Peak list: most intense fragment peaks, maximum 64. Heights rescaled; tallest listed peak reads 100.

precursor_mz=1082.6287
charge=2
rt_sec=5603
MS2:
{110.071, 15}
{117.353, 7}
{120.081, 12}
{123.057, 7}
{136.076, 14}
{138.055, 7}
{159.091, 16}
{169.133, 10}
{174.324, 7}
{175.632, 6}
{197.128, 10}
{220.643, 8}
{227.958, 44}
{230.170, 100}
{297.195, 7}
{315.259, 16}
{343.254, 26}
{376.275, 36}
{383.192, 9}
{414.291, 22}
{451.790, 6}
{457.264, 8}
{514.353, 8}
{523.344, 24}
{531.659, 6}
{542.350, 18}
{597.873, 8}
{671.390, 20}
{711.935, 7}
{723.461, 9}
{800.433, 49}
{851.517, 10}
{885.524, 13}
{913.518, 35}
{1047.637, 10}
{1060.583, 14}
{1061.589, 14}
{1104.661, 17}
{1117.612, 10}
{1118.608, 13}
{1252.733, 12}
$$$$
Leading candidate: (tmt)-IAQEEIFGPVQSIFK(tmt) - near certain
Formula: C96[13C]8H164N20[15N]2O27
Precursor mass error: +3.8 ppm
Explained intensity: 72%
Bond coverage: 12 of 14
Observed mass: 2163.243 Da
Stretches of unproven order: P9-V10, S12-I13
Annotated peaks: {"imm. F": 120.081, "int. PV-CO": 169.133, "int. PV": 197.128, "tag ion": 230.170, "a(1)": 315.259, "b(1)": 343.254, "y(1)": 376.275, "b(2)": 414.291, "a(3)": 514.353, "y(2)": 523.344, "b(3)": 542.350, "b(4)": 671.390, "y(4)": 723.461, "b(5)": 800.433, "y(5)": 851.517, "a(6)": 885.524, "b(6)": 913.518, "y(7)": 1047.637, "b(7)": 1060.583, "b(7) isotope": 1061.589, "y(8)": 1104.661, "b(8)": 1117.612, "b(8) isotope": 1118.608}

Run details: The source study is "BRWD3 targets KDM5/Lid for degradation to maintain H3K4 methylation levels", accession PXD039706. The biological source of the sample is Drosophila melanogaster. Peptides were generated by digestion with trypsin. Spectra from Orbitrap Fusion, fragmentation method HCD.